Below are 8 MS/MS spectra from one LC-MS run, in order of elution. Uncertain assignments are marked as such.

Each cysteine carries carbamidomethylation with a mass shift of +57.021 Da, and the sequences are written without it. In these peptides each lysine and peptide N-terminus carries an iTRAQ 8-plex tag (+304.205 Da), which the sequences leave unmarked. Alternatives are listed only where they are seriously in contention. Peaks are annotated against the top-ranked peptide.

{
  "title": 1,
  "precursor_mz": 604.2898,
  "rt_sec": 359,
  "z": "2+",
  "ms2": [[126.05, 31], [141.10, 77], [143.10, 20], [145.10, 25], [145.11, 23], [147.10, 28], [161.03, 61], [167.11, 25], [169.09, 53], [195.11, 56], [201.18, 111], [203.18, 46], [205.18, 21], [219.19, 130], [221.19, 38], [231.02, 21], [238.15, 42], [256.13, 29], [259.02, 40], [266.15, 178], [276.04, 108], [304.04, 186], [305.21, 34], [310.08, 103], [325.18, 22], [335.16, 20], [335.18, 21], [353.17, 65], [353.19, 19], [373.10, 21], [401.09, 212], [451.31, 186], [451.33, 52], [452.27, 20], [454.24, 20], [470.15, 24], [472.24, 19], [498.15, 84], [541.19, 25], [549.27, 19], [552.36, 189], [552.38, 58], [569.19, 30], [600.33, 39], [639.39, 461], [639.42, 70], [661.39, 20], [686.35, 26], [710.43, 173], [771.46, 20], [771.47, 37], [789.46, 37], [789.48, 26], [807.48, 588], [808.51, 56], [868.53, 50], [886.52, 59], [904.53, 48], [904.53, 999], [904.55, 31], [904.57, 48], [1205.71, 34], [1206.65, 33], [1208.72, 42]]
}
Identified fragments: none made
Interpretation: not identified

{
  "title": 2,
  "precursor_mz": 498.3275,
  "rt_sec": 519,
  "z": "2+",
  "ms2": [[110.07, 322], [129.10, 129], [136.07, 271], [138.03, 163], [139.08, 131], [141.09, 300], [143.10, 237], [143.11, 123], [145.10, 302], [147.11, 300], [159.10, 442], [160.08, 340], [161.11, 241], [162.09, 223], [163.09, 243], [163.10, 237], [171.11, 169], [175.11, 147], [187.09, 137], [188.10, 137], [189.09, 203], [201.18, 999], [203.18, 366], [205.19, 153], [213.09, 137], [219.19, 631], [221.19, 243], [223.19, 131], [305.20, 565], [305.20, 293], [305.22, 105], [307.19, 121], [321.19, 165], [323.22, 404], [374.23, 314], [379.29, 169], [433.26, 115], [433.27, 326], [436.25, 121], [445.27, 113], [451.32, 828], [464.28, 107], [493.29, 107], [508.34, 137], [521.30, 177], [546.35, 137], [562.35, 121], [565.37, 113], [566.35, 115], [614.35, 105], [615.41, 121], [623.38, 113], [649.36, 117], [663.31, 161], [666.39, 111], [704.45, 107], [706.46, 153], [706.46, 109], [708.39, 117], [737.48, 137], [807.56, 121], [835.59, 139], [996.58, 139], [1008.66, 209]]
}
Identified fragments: none made
Interpretation: unassigned

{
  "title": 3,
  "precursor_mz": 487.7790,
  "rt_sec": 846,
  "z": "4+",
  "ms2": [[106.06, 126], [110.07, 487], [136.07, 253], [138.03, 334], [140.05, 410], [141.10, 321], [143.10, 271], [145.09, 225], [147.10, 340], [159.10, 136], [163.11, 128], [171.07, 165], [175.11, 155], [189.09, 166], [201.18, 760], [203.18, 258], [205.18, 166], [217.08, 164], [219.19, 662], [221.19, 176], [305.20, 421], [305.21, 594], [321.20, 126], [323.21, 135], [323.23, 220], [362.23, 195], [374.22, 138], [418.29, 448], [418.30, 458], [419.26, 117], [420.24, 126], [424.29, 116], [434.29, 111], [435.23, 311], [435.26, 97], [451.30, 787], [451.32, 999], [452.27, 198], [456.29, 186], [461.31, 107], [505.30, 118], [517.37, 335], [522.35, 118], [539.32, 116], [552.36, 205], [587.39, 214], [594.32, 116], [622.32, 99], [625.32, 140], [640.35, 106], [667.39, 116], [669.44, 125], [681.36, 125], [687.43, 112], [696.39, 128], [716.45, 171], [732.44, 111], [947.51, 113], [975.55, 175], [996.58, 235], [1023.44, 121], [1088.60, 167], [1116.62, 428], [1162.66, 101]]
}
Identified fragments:
451.32 y(1)
716.45 y(4)
418.30 b(1)
975.55 b(6)
434.29 y(1)-NH3
Interpretation: IPEMVTCPPAPK, 0.35

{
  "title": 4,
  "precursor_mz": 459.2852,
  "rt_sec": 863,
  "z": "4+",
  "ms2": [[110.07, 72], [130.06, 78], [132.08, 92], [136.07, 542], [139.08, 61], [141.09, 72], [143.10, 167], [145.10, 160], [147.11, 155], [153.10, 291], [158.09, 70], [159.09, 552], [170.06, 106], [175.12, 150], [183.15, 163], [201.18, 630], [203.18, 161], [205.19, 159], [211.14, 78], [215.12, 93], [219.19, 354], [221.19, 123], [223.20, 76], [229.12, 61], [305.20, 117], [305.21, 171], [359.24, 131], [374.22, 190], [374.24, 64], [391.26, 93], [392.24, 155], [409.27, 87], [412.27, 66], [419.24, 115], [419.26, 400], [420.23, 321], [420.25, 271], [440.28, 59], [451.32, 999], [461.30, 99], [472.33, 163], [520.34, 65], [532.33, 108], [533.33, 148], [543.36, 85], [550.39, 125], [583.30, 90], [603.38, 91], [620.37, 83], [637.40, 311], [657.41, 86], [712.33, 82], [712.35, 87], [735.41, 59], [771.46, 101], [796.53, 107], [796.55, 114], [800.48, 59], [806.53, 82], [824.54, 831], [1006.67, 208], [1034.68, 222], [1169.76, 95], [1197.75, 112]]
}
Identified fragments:
451.32 y(1)
637.40 y(2)
392.24 b(1)
824.54 b(2)
461.30 b(3)^2
1034.68 b(4)
1197.75 b(5)
620.37 y(2)-NH3
806.53 b(2)-H2O
796.55 a(2)
Interpretation: SKPLYWK, 0.90
Matched intensity: 27%
Order not shown by the fragments: none

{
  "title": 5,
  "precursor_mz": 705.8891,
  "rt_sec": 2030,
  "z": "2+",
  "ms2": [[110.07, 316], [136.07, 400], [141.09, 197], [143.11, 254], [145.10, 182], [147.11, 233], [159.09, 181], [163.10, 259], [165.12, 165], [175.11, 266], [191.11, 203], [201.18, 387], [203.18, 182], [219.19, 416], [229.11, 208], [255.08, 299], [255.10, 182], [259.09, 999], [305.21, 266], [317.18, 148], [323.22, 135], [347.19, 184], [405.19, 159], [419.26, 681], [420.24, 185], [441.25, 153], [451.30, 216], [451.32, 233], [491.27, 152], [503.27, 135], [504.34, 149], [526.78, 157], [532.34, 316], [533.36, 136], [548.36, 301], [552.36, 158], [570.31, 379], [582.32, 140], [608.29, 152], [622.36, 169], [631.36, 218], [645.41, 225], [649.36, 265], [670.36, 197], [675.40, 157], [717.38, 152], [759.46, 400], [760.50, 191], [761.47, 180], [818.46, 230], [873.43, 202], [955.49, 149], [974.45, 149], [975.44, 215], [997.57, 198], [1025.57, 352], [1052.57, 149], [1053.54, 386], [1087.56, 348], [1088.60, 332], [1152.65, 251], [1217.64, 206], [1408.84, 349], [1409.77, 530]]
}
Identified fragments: none made
Interpretation: unidentified

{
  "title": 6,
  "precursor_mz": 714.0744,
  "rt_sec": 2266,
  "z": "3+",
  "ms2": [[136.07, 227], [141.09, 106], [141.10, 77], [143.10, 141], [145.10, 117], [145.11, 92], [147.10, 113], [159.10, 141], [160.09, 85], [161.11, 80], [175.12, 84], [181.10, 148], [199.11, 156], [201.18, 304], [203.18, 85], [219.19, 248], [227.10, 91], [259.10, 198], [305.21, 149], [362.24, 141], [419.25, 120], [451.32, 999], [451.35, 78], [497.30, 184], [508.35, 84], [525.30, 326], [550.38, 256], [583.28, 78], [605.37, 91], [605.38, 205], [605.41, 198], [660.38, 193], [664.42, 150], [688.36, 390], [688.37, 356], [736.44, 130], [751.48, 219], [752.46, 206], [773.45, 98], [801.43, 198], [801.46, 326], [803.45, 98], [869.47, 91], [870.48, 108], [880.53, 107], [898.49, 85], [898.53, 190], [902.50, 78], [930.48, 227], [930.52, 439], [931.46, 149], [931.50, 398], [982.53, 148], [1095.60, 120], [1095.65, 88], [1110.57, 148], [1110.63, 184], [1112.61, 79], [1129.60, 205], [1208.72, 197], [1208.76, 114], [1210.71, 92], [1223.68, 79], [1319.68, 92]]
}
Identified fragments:
451.32 y(1)
550.38 y(2)
664.42 y(3)
898.53 y(5)
605.37 y(8)^2
362.24 b(1)
525.30 b(2)
688.36 b(3)
930.48 b(5)
880.53 y(5)-H2O
1095.65 y(7)-NH3
1110.57 b(7)-H2O
1223.68 b(8)-H2O
497.30 a(2)
660.38 a(3)
136.07 immonium Y
Interpretation: GYYIEPTIFSNVK at M+1, 0.90
Matched intensity: 34%
Order not shown by the fragments: I4-E5, P6-I8, F9-S10

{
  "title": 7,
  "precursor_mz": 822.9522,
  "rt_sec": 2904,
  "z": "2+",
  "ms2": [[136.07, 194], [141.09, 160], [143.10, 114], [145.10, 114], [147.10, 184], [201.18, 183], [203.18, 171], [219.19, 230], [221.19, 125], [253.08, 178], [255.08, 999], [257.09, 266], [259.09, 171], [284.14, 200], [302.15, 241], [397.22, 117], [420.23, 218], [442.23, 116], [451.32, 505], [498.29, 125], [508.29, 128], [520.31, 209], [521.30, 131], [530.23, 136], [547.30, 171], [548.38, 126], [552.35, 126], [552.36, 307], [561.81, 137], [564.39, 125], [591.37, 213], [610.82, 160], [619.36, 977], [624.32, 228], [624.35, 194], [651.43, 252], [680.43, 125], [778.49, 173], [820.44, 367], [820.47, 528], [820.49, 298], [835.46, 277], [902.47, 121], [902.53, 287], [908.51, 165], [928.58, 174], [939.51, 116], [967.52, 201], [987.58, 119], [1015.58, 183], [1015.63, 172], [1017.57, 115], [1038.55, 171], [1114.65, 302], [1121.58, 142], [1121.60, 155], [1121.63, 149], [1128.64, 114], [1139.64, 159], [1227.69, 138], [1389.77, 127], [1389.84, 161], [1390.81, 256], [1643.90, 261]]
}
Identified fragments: none made
Interpretation: no peptide assigned

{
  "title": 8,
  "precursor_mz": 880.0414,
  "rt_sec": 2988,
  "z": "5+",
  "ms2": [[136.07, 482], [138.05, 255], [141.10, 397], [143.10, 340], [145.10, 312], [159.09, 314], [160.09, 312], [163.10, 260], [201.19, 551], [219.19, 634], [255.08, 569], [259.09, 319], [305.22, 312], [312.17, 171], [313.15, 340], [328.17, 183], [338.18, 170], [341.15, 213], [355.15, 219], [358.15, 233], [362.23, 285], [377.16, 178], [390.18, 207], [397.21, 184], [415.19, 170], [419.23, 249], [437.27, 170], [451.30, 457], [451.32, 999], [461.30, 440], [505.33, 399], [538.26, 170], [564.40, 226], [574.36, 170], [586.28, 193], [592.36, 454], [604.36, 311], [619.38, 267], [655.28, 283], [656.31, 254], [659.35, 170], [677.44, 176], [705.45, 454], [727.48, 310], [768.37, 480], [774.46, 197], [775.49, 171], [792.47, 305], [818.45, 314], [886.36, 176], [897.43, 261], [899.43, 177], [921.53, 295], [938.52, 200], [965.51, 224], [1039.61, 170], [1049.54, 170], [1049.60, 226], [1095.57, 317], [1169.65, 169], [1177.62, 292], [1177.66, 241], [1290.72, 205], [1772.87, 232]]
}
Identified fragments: none made
Interpretation: no peptide assigned

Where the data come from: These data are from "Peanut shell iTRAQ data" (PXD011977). Biological source: Arachis hypogaea. Sample details: run type: fraction series; material: shell; extract: high-pH reversed-phase peptide fraction; itraq channels: mixed treatment conditions. The enzyme used for digestion was trypsin. Instrument for these spectra: TripleTOF 5600.